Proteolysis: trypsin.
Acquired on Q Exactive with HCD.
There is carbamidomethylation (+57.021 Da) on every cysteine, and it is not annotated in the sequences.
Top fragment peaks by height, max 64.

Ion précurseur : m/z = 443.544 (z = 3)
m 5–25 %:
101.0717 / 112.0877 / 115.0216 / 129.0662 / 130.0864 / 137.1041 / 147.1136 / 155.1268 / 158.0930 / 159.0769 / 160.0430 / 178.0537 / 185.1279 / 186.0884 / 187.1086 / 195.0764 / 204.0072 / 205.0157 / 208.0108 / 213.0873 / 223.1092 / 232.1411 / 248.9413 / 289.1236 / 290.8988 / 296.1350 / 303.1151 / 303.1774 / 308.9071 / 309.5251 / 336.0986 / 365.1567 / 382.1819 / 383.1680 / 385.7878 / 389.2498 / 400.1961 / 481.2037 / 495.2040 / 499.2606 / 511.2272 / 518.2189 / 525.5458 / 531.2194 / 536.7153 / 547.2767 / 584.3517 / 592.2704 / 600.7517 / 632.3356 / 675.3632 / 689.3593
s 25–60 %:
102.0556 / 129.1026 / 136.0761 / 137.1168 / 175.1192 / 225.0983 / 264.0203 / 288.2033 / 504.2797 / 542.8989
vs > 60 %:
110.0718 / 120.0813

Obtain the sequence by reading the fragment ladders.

The precursor m/z of 443.544 at charge 3+ translates to a neutral mass of 1327.610 Da.

We read the y series from the C-terminus, starting from water plus a proton (19.018):
y1 175.1192: +156.1014 = R
y2 288.2033: +113.0841 = L/I
y3 389.2498: +101.0465 = T
y4 504.2797: +115.0299 = D
y5 632.3356: +128.0559 = Q
y6 689.3593: +57.0237 = G
Remaining mass between the last y ion and MH+: 639.26 = a gap (residues unknown)

b series, reading in from the N-terminus, initial value a proton (1.007):
b2 225.0983: +224.0910 = possibly H + S (order not shown)
b3 296.1350: +71.0367 = A
b4 383.1680: +87.0330 = S
b5 511.2272: +128.0592 = Q

From b 511.2272, y 689.3593 and the neutral mass: 129.04 = E

The steps fix [224.0910]ASQEGQDTLR, where a mass stands for residues that they leave open. Any L could be I.

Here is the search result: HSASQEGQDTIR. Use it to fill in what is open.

HS accounts for the 224.0910 gap (calc. 224.091).
Total: 1327.612 Da calculated, 1327.610 Da from the precursor.

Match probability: 99%
Fragment ions: 175.1192 -> y1, 288.2033 -> y2, 389.2498 -> y3, 504.2797 -> y4, 632.3356 -> y5, 689.3593 -> y6, 225.0983 -> b2, 296.1350 -> b3, 383.1680 -> b4, 511.2272 -> b5, 158.0930 -> y1-NH3, 365.1567 -> b4-H2O, 101.0717 -> imm. Q, 102.0556 -> imm. E, 110.0718 -> imm. H, 112.0877 -> imm. R-NH3